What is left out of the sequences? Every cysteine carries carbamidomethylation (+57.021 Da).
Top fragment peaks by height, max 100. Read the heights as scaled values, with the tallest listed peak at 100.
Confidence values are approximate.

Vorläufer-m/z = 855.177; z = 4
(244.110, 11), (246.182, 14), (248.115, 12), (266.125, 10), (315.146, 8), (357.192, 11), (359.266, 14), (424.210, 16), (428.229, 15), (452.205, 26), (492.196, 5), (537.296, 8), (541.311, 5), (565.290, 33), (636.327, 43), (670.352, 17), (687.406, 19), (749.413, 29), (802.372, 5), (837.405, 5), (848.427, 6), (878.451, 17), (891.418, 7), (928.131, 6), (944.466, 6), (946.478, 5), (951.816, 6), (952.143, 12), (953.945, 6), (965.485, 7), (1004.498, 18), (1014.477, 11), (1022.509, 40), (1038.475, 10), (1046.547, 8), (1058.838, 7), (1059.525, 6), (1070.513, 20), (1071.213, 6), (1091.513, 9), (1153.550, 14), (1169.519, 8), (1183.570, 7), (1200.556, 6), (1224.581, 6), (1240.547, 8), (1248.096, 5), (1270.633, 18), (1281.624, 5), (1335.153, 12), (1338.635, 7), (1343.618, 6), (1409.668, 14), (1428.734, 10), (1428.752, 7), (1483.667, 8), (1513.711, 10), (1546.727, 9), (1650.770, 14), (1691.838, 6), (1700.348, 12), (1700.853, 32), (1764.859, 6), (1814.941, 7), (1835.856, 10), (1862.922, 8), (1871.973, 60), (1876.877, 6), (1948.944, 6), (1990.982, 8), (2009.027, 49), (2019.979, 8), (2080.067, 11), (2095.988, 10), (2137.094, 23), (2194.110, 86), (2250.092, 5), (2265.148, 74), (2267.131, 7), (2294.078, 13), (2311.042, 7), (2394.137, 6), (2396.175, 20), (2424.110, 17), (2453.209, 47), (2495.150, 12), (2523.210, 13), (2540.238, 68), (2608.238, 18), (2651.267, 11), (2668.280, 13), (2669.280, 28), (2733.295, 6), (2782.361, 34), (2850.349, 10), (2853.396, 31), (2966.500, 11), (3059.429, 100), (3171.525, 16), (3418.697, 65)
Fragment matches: 246.182 -> y2 +VK; 359.266 -> y3 +L; 687.406 -> y6 +VND; 1046.547 -> y9 +PFD; 1428.752 -> y12 +PER; 1814.941 -> y15 +ICL; 1871.973 -> y16 +G; 2009.027 -> y17 +H; 670.352 -> y17^3+; 2080.067 -> y18 +A; 2137.094 -> y19 +G; 2194.110 -> y20 +G; 2265.148 -> y21 +A; 2396.175 -> y22 +M; 2453.209 -> y23 +G; 2540.238 -> y24 +S; 1270.633 -> y24^2+; 2669.280 -> y25 +E; 1335.153 -> y25^2+; 2782.361 -> y26 +L; 928.131 -> y26^3+; 2853.396 -> y27 +A; 951.816 -> y27^3+; 2966.500 -> y28 +I; 266.125 -> b3 +HAG; 452.205 -> b4 +W; 565.290 -> b5 +I; 636.327 -> b6 +A; 749.413 -> b7 +L; 878.451 -> b8 +E; 965.485 -> b9 +S; 1022.509 -> b10 +G; 1153.550 -> b11 +M; 1224.581 -> b12 +A; 1281.624 -> b13 +G; 1338.635 -> b14 +G; 1409.668 -> b15 +A; 1546.727 -> b16 +H; 802.372 -> b17^2+ +G; 1876.877 -> b19 +IC; 3059.429 -> b29; 2523.210 -> y24-NH3; 2651.267 -> y25-H2O; 248.115 -> b3-H2O; 1004.498 -> b10-H2O; 424.210 -> a4; 537.296 -> a5; 244.110 -> GW internal; 315.146 -> AGW internal; 357.192 -> GWI internal; 428.229 -> AGWI internal; 952.143 -> y27^3+ 13C
Candidates, best first: {"HAGWIALESGMAGGAHGICLPERPFDVNDLVK": "99%"}
Modifications: only the fixed ones | Theoretical neutral mass: 3416.6758 Da | Share of listed intensity explained: 70% | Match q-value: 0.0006 | Protein match: ATP-dependent 6-phosphofructokinase (pfp, A0ABY3YYY4) | Residues: 172-203 | Species: Streptomyces rimosus

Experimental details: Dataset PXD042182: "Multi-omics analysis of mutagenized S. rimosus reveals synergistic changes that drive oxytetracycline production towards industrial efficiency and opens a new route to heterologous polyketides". Taxon: Streptomyces rimosus subsp. rimosus. Conditions of this sample: material: cells. The enzyme used for digestion was trypsin. Instrument | Q Exactive HF. These are deconvoluted peaks, so an ion of higher charge, the precursor included, can appear at its 1+ m/z.